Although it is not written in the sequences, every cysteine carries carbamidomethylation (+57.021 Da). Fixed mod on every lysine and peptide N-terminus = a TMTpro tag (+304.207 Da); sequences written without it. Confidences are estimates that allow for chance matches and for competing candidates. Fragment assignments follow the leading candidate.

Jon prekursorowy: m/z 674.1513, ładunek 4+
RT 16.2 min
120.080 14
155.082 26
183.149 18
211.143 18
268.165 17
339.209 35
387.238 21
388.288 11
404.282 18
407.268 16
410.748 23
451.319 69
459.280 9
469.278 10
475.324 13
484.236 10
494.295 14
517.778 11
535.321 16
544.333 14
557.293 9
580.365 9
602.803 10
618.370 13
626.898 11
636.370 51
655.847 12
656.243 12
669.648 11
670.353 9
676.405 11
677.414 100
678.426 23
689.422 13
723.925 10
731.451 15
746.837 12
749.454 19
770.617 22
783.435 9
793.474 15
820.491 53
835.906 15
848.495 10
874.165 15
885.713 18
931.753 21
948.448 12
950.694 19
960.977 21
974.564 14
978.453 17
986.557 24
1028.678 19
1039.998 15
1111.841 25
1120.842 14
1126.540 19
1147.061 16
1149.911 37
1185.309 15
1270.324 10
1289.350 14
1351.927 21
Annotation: 677.414: y3, 451.319: y1, 820.491: b5, 636.370: b3, 339.209: y3++, 387.238: y4-NH3++, 749.454: b4, 404.282: b1, 268.165: int PGL, 535.321: b2, 974.564: b7, 120.080: immonium F, 669.648: prec-H2O++++, 580.365: y2
Candidate peptides:
1. VMTIAPGLFGTPLLTSLPEK, 90%
Mods: only the fixed ones
Explained intensity: 37%
Backbone bonds with an ion: 9 of 19
From protein: 3-hydroxyacyl-CoA dehydrogenase type-2 (HSD17B10, Q99714)
Protein positions: 193-212
Neutral mass: 2692.576 Da

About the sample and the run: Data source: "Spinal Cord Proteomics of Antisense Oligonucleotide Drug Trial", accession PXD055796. Sample organism: Homo sapiens. Conditions of this sample: run type: fraction series; material: spinal cord tissue; extract: high-pH reversed-phase peptide fraction; fraction: 55. Digestion enzyme: trypsin. Mass spectrometer Orbitrap Astral, fragmentation HCD.